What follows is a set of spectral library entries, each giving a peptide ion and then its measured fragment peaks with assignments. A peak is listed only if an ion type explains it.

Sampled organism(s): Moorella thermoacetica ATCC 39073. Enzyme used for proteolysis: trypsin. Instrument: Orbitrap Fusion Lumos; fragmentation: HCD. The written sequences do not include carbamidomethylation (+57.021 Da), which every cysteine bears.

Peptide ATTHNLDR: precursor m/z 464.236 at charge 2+
110.072 82 H immonium
145.097 16 a2+
155.081 13 b2-H2O+
158.092 12 y1-NH3+
173.091 12 b2+
175.119 100 y1+
221.106 19 TH-H2O internal
239.115 22 TH internal
252.109 18 HN internal
327.670 51 y5++
378.193 16 y6++
403.234 17 y3+
500.247 14 y4-NH3+
517.273 79 y4+
654.329 49 y5+
755.380 31 y6+
ID confidence: high, 99%